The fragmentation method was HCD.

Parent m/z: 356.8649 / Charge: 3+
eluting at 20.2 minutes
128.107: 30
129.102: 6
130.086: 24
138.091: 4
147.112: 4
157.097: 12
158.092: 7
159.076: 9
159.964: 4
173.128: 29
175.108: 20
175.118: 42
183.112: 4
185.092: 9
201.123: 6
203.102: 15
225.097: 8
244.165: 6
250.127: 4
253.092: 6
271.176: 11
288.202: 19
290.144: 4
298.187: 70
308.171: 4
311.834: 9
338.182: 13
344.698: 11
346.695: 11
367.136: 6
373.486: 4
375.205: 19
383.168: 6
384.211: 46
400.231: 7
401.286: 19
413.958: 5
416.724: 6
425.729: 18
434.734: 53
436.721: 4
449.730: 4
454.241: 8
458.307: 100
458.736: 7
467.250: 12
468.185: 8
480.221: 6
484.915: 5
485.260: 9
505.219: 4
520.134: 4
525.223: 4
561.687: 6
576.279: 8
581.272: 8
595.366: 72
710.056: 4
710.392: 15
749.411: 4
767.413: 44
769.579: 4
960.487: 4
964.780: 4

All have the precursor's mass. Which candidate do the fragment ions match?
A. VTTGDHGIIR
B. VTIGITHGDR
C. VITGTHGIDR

A fits best.

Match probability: 99%
Annotated peaks:
mz,ion
158.092,y1-NH3
159.076,TG internal
173.128,a2
175.108,TT-CO internal
175.118,y1
183.112,b2-H2O
185.092,TT-H2O internal
201.123,b2
203.102,TT internal
225.097,DH-CO internal
253.092,DH internal
271.176,y2-NH3
288.202,y2
298.187,y5²⁺
308.171,HGI internal
346.695,y6-H2O²⁺
367.136,GDHG internal
375.205,y7-H2O²⁺
384.211,y7²⁺
401.286,y3
425.729,y8-H2O²⁺
434.734,y8²⁺
458.307,y4
485.260,y9²⁺
595.366,y5
710.392,y6
767.413,y7